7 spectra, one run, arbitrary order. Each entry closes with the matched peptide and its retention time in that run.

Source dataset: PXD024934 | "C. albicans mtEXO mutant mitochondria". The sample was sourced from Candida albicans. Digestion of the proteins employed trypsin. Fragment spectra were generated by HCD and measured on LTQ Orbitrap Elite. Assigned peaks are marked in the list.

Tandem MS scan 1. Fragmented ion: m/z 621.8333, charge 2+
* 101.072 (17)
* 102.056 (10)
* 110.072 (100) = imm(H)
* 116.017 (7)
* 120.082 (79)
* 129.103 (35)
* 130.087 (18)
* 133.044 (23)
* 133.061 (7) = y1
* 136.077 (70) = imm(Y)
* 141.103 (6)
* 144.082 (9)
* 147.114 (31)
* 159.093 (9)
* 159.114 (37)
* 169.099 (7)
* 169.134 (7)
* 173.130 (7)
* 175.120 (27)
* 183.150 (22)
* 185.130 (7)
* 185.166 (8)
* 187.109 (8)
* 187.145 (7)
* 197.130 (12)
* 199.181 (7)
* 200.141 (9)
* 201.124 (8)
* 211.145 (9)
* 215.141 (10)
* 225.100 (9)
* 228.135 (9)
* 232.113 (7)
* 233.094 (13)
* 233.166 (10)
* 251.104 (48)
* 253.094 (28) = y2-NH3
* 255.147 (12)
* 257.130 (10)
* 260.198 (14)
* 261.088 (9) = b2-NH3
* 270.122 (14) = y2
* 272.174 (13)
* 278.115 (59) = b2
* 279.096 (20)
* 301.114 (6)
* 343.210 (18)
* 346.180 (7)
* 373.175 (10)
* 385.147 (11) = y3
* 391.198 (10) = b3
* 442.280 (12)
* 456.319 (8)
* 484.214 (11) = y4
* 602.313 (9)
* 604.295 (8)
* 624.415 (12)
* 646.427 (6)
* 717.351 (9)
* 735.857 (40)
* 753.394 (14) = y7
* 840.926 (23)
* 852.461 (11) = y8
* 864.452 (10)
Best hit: YNIVGVIVDHN, secure
Elution time: 102.3 minutes

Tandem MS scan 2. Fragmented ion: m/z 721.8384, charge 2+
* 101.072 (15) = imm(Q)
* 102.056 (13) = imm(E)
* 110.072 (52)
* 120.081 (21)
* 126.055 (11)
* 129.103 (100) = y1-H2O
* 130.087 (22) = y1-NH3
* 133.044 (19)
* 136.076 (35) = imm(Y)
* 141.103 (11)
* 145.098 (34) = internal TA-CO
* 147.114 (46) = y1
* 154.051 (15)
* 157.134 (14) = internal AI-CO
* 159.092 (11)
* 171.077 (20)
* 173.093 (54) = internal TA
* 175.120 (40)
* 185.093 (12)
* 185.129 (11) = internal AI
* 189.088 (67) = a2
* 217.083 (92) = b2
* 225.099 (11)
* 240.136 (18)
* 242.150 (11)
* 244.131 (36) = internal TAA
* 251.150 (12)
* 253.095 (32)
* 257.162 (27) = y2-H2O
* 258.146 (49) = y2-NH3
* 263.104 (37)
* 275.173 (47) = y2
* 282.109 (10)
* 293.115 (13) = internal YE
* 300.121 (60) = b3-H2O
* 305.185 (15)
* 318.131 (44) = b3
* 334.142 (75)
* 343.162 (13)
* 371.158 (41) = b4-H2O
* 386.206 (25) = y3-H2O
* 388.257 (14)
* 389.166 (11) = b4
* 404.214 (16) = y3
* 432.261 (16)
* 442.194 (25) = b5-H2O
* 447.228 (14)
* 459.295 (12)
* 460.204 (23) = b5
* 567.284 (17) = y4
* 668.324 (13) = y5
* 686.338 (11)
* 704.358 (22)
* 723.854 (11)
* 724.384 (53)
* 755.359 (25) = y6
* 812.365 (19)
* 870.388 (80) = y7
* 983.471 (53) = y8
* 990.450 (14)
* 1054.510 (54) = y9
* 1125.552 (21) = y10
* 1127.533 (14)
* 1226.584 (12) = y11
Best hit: SETAAIDSTYEQK, secure
Elution time: 41.6 minutes

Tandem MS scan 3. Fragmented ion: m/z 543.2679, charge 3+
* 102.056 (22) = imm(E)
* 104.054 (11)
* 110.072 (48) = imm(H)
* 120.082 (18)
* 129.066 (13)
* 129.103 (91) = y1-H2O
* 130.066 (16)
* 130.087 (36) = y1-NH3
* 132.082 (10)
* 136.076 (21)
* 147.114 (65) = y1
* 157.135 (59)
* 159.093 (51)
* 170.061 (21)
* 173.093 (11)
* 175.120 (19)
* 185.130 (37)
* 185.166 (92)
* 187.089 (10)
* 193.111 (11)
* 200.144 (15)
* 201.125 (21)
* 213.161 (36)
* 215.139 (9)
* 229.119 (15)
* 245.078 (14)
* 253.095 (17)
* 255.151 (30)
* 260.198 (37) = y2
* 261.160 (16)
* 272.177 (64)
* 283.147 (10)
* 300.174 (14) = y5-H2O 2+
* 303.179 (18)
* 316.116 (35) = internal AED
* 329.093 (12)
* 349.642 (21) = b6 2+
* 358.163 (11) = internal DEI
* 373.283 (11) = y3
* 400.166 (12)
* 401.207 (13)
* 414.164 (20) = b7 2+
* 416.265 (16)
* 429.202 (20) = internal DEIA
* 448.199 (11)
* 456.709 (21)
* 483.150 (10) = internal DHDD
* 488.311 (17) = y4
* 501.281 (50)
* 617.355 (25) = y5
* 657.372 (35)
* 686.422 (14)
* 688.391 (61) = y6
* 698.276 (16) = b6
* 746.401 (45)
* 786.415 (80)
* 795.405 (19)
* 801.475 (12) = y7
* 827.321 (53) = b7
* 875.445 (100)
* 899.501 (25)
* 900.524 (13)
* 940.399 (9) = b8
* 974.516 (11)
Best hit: SKDHDDEIAEDILK, secure
Elution time: 65.9 minutes

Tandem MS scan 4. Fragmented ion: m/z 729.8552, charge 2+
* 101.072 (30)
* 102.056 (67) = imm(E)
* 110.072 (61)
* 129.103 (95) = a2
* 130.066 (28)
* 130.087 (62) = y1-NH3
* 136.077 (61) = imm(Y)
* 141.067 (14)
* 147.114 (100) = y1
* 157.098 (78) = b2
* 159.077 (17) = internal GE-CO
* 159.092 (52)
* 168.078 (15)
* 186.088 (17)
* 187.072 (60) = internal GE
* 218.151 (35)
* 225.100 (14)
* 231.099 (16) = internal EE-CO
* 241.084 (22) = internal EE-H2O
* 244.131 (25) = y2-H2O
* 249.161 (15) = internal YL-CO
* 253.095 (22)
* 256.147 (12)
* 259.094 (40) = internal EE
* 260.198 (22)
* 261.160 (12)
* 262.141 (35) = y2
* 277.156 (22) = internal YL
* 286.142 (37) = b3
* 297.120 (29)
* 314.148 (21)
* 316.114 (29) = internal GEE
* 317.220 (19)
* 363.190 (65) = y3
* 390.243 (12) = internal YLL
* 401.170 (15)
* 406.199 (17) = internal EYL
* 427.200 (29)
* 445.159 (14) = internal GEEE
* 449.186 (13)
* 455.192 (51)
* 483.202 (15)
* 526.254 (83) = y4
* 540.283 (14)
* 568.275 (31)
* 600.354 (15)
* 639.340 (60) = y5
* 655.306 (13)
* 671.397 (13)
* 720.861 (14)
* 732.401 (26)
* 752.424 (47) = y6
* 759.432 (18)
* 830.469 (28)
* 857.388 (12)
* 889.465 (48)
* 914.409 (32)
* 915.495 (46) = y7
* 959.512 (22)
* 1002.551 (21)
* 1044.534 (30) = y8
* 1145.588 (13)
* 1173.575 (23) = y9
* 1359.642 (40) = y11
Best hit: VGEEEYLLYTDK, secure
Probable second peptide in the scan: QGQWEAAEEIVAK/2 at m/z 729.87, with b2 at 186.088, y2 at 218.151, b3 at 314.148, y3 at 317.220, y7 at 759.432, y8 at 830.469, y9 at 959.512, y10 at 1145.588
Elution time: 82.2 minutes

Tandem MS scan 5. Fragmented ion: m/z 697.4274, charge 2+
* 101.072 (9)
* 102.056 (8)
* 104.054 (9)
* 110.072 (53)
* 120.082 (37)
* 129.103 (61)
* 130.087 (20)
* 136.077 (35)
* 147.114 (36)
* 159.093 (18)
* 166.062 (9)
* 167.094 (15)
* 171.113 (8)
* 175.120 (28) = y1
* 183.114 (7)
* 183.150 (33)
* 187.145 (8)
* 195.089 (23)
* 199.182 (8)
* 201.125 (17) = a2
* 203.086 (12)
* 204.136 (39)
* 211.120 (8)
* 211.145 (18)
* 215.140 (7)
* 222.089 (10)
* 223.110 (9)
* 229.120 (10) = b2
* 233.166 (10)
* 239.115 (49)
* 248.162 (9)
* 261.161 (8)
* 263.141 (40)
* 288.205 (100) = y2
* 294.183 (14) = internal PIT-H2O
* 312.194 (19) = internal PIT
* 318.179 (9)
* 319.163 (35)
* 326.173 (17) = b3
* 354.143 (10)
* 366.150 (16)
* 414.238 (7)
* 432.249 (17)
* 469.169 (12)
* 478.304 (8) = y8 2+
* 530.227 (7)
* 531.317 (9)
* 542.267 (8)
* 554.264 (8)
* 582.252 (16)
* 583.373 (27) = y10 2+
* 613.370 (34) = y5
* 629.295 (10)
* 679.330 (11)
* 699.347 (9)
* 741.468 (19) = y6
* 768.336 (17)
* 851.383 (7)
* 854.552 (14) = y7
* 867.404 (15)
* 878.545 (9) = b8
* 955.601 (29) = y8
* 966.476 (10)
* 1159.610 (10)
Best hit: LDPITIKPIDIR, secure
Elution time: 95.1 minutes

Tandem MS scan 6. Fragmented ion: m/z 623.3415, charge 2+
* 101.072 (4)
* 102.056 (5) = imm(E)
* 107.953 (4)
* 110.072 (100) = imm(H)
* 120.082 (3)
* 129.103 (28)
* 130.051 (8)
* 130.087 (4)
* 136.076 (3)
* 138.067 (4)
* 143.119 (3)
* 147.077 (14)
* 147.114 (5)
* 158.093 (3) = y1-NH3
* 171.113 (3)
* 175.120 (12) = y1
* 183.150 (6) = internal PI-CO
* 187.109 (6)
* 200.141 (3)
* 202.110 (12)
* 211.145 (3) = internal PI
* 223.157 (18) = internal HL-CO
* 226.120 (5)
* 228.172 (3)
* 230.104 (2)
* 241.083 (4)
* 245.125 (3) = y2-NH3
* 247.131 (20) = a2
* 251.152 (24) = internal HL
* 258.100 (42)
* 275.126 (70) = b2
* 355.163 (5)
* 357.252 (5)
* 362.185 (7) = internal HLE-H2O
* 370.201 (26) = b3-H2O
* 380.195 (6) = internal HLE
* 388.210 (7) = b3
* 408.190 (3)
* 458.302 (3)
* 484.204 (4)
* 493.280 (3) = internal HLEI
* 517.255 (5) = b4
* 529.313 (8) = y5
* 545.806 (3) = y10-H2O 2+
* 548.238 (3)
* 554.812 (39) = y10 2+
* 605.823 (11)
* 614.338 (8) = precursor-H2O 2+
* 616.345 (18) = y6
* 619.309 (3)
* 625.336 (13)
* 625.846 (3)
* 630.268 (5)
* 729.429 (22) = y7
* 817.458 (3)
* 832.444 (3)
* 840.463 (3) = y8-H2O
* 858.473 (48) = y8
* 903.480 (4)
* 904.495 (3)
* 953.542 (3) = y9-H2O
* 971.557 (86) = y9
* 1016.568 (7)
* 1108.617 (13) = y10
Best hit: HHLEISGPISR, secure
Elution time: 39.4 minutes

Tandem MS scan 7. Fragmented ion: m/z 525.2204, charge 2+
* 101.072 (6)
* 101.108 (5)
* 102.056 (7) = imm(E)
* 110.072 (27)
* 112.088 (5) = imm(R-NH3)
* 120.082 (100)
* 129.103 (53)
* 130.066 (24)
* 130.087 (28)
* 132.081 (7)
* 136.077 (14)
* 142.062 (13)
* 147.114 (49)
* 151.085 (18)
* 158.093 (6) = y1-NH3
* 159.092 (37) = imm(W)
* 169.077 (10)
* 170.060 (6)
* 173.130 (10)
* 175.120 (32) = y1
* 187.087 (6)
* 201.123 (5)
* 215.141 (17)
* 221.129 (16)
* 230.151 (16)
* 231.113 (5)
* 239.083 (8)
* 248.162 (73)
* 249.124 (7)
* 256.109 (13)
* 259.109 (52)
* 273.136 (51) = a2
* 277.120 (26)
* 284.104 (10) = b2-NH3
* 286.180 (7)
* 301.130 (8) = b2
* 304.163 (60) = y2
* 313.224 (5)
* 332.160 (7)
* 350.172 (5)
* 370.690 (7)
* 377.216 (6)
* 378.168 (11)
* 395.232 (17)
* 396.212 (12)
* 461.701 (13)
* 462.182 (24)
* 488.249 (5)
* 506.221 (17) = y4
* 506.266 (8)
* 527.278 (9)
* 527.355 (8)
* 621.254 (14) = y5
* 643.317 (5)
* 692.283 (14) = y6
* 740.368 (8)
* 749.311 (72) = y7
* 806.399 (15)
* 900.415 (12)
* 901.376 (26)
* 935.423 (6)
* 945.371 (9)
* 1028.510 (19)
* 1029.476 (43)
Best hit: NWGADSDER, secure
Elution time: 29.4 minutes